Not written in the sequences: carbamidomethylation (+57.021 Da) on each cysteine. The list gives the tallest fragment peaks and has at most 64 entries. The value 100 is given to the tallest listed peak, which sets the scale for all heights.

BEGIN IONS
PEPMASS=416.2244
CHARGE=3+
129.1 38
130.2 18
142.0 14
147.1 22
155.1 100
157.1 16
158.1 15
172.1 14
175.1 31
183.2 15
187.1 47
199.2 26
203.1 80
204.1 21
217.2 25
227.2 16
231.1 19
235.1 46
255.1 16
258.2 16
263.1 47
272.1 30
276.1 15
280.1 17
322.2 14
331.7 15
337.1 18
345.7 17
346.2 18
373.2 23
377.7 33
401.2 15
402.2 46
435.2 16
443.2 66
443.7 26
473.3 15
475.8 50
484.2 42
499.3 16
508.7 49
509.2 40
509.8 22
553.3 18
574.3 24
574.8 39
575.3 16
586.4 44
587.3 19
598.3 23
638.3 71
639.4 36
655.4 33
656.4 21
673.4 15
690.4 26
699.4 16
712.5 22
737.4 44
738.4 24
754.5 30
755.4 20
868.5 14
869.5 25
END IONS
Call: VMMMVGGLRPR, probability 99%
Mods: none
Formula: C52H95N17O12S3
Theoretical neutral mass: 1245.6508 Da
Share of listed intensity explained: 25%
Cleavages seen: 8 of 10
Source protein: Nitrogenase protein alpha chain (nifD, O84929)
Observed mass: 1245.651 Da
Order not fixed by the main ion series: G7-R9
Explained peaks: 175.1 y1; 272.1 y2; 598.3 y5; 655.4 y6; 754.5 y7; 377.7 y7²⁺; 443.2 y8²⁺; 508.7 y9²⁺; 574.8 y10²⁺; 231.1 b2; 157.1 y1-H2O; 255.1 y2-NH3; 203.1 a2

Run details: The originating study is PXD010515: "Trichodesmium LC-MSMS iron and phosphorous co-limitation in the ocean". Species of origin: Trichodesmium erythraeum IMS101. Sample conditions: strain: IMS101. The proteins underwent trypsin digestion. The measurements were made on Orbitrap Fusion. Low-resolution MS/MS; allow 0.5 m/z on fragment masses.